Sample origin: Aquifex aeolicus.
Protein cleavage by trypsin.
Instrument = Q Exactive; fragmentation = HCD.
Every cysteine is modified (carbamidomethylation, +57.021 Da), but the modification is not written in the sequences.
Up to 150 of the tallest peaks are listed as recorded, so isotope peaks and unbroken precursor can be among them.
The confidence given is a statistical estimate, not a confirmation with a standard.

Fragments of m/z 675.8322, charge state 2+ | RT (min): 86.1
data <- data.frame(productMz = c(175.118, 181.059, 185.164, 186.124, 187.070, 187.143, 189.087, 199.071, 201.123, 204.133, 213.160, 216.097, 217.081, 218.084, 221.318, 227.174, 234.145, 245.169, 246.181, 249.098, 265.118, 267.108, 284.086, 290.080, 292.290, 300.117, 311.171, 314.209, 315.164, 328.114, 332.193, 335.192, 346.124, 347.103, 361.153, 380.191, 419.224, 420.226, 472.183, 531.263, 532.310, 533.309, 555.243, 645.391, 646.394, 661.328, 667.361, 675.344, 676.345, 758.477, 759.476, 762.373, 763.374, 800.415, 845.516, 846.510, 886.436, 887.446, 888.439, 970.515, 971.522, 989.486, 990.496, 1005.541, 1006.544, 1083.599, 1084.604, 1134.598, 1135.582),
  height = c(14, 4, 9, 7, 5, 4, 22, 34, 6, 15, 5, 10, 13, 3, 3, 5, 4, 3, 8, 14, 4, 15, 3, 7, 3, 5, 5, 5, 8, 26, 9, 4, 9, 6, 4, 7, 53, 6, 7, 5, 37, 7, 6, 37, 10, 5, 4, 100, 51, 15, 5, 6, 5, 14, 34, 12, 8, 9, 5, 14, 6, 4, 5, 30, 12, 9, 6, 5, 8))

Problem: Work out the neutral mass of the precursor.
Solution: In daltons, 1349.650, from (m/z − 1.00728) × 2.

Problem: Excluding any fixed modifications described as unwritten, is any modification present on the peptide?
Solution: No.

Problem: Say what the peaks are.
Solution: 204.133 y2 +GK, 332.193 y3 +Q, 419.224 y4 +S, 532.310 y5 +L, 645.391 y6 +L, 758.477 y7 +L, 845.516 y8 +S, 1005.541 y9 +C, 217.081 b2 +DT, 346.124 b3 +E, 186.124 y2-H2O, 315.164 y3-NH3, 199.071 b2-H2O, 328.114 b3-H2O, 189.087 a2, 201.123 internal SL, 216.097 internal SQ, 227.174 internal LL, 290.080 internal EC, 314.209 internal SLL, 361.153 internal CSL, 218.084 b2 13C, 420.226 y4 13C, 533.309 y5 13C, 646.394 y6 13C, 759.476 y7 13C, 1006.544 y9 13C

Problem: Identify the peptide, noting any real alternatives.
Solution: DTECSLLLSQGK (confidence 99%)

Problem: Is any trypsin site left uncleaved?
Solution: No site was missed.

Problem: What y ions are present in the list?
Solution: y2, y3, y4, y5, y6, y7, y8 and y9.